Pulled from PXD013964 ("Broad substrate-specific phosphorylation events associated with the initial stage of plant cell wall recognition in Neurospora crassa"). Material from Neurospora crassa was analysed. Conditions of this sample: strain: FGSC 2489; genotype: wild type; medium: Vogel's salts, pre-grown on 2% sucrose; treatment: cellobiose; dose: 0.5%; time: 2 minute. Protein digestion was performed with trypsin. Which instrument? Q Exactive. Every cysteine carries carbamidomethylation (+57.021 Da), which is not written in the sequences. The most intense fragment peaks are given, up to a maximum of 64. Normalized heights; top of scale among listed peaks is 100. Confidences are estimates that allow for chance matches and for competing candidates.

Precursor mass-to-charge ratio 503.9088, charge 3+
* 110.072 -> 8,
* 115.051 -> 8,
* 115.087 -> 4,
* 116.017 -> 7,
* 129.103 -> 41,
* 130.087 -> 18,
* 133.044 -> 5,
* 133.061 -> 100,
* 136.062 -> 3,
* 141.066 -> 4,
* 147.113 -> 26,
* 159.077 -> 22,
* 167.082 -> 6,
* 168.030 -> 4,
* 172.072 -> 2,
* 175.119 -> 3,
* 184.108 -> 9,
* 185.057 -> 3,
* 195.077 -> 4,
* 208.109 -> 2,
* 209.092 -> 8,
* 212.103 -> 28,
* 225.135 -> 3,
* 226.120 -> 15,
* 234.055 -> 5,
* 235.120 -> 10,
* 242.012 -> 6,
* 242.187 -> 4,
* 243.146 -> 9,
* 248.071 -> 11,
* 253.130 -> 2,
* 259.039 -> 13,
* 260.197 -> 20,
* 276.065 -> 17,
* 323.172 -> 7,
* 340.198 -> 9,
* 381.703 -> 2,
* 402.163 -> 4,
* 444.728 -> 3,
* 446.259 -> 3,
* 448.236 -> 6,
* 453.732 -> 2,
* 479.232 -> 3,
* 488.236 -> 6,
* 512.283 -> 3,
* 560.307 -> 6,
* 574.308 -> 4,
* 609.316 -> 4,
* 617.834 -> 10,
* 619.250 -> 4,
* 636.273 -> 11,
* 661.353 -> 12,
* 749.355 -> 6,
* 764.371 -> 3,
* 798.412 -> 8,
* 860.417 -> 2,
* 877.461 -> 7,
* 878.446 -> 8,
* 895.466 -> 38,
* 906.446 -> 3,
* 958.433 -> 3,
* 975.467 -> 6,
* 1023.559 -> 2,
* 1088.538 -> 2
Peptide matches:
1) DCPNKPHTNGEIK (0.99)
Modifications: only the fixed ones
Molecular formula: C62H100N20O22S
Error: +0.3 ppm
Intensity explained: 46%
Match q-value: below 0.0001
Organism: Neurospora crassa
Fragment assignments:
* 110.072 -> 8 (imm(H)),
* 115.051 -> 8 (?),
* 115.087 -> 4 (?),
* 116.017 -> 7 (?),
* 129.103 -> 41 (y1-H2O),
* 130.087 -> 18 (y1-NH3),
* 133.044 -> 5 (imm(C(cam))),
* 133.061 -> 100 (?),
* 136.062 -> 3 (?),
* 141.066 -> 4 (?),
* 147.113 -> 26 (y1),
* 159.077 -> 22 (?),
* 167.082 -> 6 (?),
* 168.030 -> 4 (?),
* 172.072 -> 2 (?),
* 175.119 -> 3 (?),
* 184.108 -> 9 (?),
* 185.057 -> 3 (?),
* 195.077 -> 4 (?),
* 208.109 -> 2 (?),
* 209.092 -> 8 (?),
* 212.103 -> 28 (?),
* 225.135 -> 3 (?),
* 226.120 -> 15 (?),
* 234.055 -> 5 (?),
* 235.120 -> 10 (?),
* 242.012 -> 6 (?),
* 242.187 -> 4 (y2-H2O),
* 243.146 -> 9 (?),
* 248.071 -> 11 (a2),
* 253.130 -> 2 (?),
* 259.039 -> 13 (?),
* 260.197 -> 20 (y2),
* 276.065 -> 17 (b2),
* 323.172 -> 7 (?),
* 340.198 -> 9 (PNK internal),
* 381.703 -> 2 (?),
* 402.163 -> 4 (TNGE internal),
* 444.728 -> 3 (?),
* 446.259 -> 3 (y4),
* 448.236 -> 6 (y8^2),
* 453.732 -> 2 (?),
* 479.232 -> 3 (?),
* 488.236 -> 6 (?),
* 512.283 -> 3 (y9^2),
* 560.307 -> 6 (y5),
* 574.308 -> 4 (PNKPH internal),
* 609.316 -> 4 (y11-NH3^2),
* 617.834 -> 10 (y11^2),
* 619.250 -> 4 (?),
* 636.273 -> 11 (PHTNGE internal),
* 661.353 -> 12 (y6),
* 749.355 -> 6 (?),
* 764.371 -> 3 (?),
* 798.412 -> 8 (y7),
* 860.417 -> 2 (?),
* 877.461 -> 7 (y8-H2O),
* 878.446 -> 8 (y8-NH3),
* 895.466 -> 38 (y8),
* 906.446 -> 3 (?),
* 958.433 -> 3 (?),
* 975.467 -> 6 (?),
* 1023.559 -> 2 (y9),
* 1088.538 -> 2 (?)